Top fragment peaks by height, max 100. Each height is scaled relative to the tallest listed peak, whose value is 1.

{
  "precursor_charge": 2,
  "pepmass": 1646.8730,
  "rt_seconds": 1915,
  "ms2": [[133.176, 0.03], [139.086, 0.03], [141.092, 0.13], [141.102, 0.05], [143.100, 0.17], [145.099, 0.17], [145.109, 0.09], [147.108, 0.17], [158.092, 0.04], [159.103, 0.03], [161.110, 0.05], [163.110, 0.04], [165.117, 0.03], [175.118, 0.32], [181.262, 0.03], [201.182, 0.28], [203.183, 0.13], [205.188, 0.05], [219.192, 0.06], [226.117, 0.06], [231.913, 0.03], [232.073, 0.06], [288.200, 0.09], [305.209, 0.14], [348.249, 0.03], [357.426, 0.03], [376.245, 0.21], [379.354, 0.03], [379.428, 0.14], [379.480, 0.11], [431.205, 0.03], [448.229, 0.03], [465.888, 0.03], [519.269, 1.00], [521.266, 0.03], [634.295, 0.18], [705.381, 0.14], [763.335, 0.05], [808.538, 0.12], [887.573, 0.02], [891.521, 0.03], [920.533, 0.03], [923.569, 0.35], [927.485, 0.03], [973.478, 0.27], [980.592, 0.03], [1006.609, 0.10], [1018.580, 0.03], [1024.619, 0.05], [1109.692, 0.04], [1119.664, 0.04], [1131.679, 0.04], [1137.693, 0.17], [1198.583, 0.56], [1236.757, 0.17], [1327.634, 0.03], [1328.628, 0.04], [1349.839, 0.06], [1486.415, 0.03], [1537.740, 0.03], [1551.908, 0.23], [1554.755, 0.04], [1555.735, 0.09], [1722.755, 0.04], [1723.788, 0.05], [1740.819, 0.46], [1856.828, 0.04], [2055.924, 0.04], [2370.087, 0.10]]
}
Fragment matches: y4 (519.27), y10 (1198.58), y15 (1740.82), b3 (923.57), y1 (175.12), y8 (973.48), b9 (1551.91), b1 (376.25), y5 (634.30), b5 (1137.69), b6 (1236.76), intact tag (305.21), b2 (808.54), b4-H2O (1006.61), y2 (288.20), internal AC[Carbamidomethyl] (232.07), b7 (1349.84), internal PQ (226.12), y6 (763.34), b4 (1024.62), y15-NH3 (1723.79), y11 iso1 (1328.63), y1-NH3 (158.09), y18 (2055.92), y13 (1554.76), y3 (448.23), y3-NH3 (431.21), y11 (1327.63), y13-NH3 (1537.74), a1 (348.25)
Candidate sequences:
* [iTRAQ8plex]-AK[iTRAQ8plex]DTIVLSN[Deamidated]GENIEPQPIEDAC[Carbamidomethyl]LR picked at isotope +1: probable
Mods: an iTRAQ 8-plex tag on the N-terminus, an iTRAQ 8-plex tag on K2, deamidation on N9 and carbamidomethylation on C22
Backbone bonds with an ion: 18 of 23
Species: Microcystis aeruginosa
Observed mass: 3291.731 Da (M+1 peak)

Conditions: The sample was prepared from Microcystis aeruginosa. Sample conditions: strain: FACHB-905; material: cells; medium: BG-11 with varied phosphorus; time: 7 days; mixed conditions: phosphorus 5.4 mg/L (2 replicates), 0.054 mg/L (3 replicates), 0 mg/L (3 replicates); fraction: SCX fraction 9. Proteolysis was carried out with trypsin. Recorded with HCD fragmentation (instrument: Q Exactive HF).